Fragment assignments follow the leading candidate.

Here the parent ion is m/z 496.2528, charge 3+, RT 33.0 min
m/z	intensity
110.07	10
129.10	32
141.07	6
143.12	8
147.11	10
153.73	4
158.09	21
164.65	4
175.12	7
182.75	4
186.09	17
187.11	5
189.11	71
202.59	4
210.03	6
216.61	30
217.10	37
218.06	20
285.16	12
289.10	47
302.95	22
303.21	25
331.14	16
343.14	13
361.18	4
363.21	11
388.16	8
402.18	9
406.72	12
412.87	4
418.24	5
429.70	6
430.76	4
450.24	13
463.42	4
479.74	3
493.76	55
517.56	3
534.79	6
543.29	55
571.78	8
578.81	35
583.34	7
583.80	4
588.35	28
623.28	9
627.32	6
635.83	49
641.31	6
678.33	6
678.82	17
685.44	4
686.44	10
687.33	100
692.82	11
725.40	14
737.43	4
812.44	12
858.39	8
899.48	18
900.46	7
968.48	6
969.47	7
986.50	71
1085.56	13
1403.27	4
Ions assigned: {"y1": 147.11, "y2": 303.21, "y3": 418.24, "y5": 588.35, "y6": 725.40, "y6++": 363.21, "y7": 812.44, "y7++": 406.72, "y8": 899.48, "y8++": 450.24, "y9": 986.50, "y9++": 493.76, "y10": 1085.56, "y10++": 543.29, "y11++": 578.81, "y12++": 635.83, "y13++": 687.33, "b2": 217.10, "b3": 331.14, "b4": 402.18, "y1-H2O": 129.10, "y9-NH3": 969.47, "y12-NH3++": 627.32, "y13-H2O++": 678.33, "y13-NH3++": 678.82, "a2": 189.11, "internal NA-CO": 158.09, "internal NA": 186.09, "internal VS": 187.11, "internal CN": 218.06, "internal NAV": 285.16, "internal CNA": 289.10, "internal CNAV": 388.16, "Imm-H": 110.07}
Candidate peptides:
- ICNAVSSSHGLDRK [near certain, 99%]
Mods: none
Molecular formula: C60H103N21O21S
Matched intensity: 79%
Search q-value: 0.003

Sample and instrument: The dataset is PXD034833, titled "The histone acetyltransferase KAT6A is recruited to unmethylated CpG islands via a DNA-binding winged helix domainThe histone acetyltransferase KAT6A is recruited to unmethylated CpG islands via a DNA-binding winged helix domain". Sampled organism(s): Homo sapiens. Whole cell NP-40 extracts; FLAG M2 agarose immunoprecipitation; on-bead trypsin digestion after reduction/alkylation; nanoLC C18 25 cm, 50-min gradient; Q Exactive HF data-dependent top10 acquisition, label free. Recorded for this sample: strain: HEK293; material: cells; extract: FLAG immunoprecipitation. Enzyme: trypsin. Instrument used: Q Exactive HF. Fragmentation used: HCD.